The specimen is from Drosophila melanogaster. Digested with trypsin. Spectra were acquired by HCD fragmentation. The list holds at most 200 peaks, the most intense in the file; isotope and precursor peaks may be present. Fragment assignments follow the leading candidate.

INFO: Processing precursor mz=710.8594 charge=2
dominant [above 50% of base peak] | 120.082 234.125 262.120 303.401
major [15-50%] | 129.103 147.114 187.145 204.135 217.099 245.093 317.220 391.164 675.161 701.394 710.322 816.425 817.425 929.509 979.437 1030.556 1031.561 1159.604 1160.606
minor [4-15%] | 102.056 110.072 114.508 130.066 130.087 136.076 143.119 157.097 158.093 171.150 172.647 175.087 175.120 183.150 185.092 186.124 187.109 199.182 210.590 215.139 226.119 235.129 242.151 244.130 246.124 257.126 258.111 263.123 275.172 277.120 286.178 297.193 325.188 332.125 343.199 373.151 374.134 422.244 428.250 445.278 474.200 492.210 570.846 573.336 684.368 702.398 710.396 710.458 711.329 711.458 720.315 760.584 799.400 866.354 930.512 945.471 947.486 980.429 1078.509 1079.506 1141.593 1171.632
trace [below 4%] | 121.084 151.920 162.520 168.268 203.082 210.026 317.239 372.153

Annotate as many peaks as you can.
| m/z | ion |
|---|---|
| 102.056 | imm. E |
| 120.082 | imm. F |
| 121.084 | imm. F iso1 |
| 129.103 | y1-H2O |
| 130.087 | y1-NH3 |
| 147.114 | y1 |
| 186.124 | y2-H2O |
| 187.109 | y2-NH3 |
| 187.145 | internal-TL-CO |
| 204.135 | y2 |
| 215.139 | internal-TL |
| 234.125 | a2 |
| 235.129 | a2 iso1 |
| 242.151 | internal-QL |
| 245.093 | b2-NH3 |
| 257.126 | internal-QQ |
| 262.120 | b2 |
| 263.123 | b2 iso1 |
| 277.120 | internal-FE |
| 317.220 | y3 |
| 372.153 | internal-DQQ |
| 373.151 | b3-H2O |
| 374.134 | b3-NH3 |
| 391.164 | b3 |
| 428.250 | y4-NH3 |
| 445.278 | y4 |
| 474.200 | b4-H2O |
| 492.210 | b4 |
| 573.336 | y5 |
| 684.368 | y6-NH3 |
| 701.394 | y6 |
| 702.398 | y6 iso1 |
| 720.315 | b6 |
| 799.400 | y7-NH3 |
| 816.425 | y7 |
| 817.425 | y7 iso1 |
| 929.509 | y8 |
| 930.512 | y8 iso1 |
| 1030.556 | y9 |
| 1031.561 | y9 iso1 |
| 1141.593 | y10-H2O |
| 1159.604 | y10 |
| 1160.606 | y10 iso1 |

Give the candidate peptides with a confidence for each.
NFETLDQQQLGK
Confidence in the match: 99%
Not ruled out: none found

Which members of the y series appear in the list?
y1, y2, y3, y4, y5, y6, y7, y8, y9 and y10.